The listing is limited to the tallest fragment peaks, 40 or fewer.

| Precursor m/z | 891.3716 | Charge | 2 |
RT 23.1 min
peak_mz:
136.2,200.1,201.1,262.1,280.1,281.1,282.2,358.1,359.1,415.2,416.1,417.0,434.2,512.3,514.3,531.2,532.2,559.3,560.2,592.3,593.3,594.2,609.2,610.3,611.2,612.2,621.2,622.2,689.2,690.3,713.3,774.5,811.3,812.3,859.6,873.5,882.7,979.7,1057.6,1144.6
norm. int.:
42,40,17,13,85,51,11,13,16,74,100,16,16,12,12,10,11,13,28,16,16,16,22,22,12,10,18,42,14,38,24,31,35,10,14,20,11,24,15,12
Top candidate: M[Oxidation]NTSSTSPWSC[Carbamidomethyl]GASHR (confidence 90%)
Chemical formula: C70H108N24O27S2
Theoretical neutral mass: 1780.7257 Da
Mass error: +1.6 ppm
Share of listed intensity explained: 12%
Backbone bonds with an ion: 4 of 15
From protein: DUF2852 domain-containing protein (KEC54_15250, A0AAX3WP96)
Position in protein: 1-16
Residues the ladder does not order: M1-N2, T3-T6, P8-W9, S10-R16
Annotation: 774.5: y7, 1057.6: y9, 1144.6: y10, 262.1: b2, 621.2: b6-NH3, 610.3: a6, 882.7: p-H2O^2

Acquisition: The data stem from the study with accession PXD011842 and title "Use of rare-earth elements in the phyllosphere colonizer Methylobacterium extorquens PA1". Taxon: Methylorubrum extorquens PA1. Experimental condition: strain: PA1; material: bacterial cells. Proteins were subjected to digestion with trypsin. Which instrument and fragmentation? Orbitrap Fusion and HCD. Fragment masses are of low resolution, good to about 0.5 m/z.